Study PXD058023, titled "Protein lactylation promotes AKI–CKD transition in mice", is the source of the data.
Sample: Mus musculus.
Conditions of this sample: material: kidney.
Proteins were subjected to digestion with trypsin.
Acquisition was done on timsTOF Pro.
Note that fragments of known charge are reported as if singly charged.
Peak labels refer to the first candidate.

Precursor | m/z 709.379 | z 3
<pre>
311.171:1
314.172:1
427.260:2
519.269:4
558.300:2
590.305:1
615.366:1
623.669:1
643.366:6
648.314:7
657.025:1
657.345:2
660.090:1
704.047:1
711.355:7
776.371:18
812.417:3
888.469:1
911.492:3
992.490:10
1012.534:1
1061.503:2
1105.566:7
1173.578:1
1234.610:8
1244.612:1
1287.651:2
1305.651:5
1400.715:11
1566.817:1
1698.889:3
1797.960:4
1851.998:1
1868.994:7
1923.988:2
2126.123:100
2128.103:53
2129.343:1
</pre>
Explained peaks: 812.417 [y7], 911.492 [y8 +V], 1012.534 [y9 +T], 1698.889 [y15], 1797.960 [y16 +V], 1868.994 [y17 +A], 623.669 [y17+++], 1566.817 [y14-H2O], 311.171 [b4-H2O], 2126.123 [p]
ID: TGVAVNKPAEFTVDAK[+86.0368]HAGK [30%] or TGVAVNKPAEFTVDAKHAGK[+86.0368] [5%] or other [65%]